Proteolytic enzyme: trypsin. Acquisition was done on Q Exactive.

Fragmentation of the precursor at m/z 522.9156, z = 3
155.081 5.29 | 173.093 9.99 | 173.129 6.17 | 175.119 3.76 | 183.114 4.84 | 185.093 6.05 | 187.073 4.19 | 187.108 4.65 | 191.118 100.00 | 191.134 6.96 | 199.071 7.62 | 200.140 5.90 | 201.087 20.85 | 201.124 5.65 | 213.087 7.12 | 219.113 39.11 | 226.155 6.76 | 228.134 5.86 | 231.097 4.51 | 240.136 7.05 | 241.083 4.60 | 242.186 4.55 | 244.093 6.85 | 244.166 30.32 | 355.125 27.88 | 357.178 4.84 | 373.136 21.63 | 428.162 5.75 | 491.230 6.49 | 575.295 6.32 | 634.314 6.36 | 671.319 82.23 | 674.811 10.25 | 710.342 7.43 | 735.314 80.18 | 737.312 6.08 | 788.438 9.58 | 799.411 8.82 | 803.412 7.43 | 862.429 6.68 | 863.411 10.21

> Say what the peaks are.
internal-AE-CO (173.093), internal-SP (185.093), a2 (191.118), internal-NL-CO (200.140), internal-AE (201.087), b2 (219.113), y2-H2O (226.155), internal-NL (228.134), internal-LK (242.186), internal-EN (244.093), y2 (244.166), internal-EEN-H2O (355.125), internal-ENL (357.178), internal-EEN (373.136), y4 (491.230), y6-CH4SO (671.319), y11++ (674.811), y12++ (710.342), y6 (735.314), y7-CH4SO (799.411), y7 (863.411)

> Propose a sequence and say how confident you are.
FAEENLKPM(+15.99)C(+57.02)SPK - 99%

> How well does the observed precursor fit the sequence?
The deviation from the calculated m/z of 522.9145 is +2.0 ppm.

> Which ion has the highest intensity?
The peak at m/z 191.118 is the ion a2, which here means the first 2 residues (FA), charge 1+, minus CO.

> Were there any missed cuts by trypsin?
It has none.

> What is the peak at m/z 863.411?
For m/z 863.411, the assignment is y7: the last 7 residues (KPMCSPK), charge 1+.